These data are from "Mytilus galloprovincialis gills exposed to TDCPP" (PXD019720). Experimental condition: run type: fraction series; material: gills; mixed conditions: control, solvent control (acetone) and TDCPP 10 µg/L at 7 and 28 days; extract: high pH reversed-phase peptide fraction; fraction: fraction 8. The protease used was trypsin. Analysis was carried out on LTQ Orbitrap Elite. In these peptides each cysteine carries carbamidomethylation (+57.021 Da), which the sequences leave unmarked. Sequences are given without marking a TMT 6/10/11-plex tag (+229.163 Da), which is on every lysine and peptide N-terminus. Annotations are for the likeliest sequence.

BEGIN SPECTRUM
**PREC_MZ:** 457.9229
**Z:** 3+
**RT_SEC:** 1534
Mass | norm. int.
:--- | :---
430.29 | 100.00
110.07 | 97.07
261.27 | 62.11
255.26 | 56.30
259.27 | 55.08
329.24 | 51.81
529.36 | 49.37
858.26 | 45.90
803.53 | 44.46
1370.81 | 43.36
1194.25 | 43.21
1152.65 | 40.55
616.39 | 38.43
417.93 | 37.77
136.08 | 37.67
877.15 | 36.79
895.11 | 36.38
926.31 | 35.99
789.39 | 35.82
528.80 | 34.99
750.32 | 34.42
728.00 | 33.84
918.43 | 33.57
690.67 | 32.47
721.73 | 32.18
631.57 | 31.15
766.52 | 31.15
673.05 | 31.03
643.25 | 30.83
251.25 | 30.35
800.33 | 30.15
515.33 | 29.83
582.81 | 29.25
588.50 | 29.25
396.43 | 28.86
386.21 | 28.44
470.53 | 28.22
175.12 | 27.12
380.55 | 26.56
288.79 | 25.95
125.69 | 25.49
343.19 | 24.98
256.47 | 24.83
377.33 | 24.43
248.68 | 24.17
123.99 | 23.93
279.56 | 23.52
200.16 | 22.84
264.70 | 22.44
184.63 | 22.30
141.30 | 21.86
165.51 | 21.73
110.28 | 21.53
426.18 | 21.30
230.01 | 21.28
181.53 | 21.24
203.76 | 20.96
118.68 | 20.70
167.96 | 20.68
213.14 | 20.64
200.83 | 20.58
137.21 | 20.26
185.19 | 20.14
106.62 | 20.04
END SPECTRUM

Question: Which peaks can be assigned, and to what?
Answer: y1 +R at 175.12 | b1 +V at 329.24 | b2 +T at 430.29 | b3 +V at 529.36 | b4 +S at 616.39 | immonium H at 110.07

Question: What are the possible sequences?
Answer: VTVSSQQHTR
Match probability: 0.95
Could also be: none close

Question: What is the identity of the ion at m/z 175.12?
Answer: Ion: y1. m/z: 175.12. Corresponds to the last residue (R), charge 1+.

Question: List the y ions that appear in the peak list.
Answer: y1.

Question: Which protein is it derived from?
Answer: Deleted in lung and esophageal cancer protein 1 (MGAL_10B017190, A0A8B6CZ47), residues 175 to 184.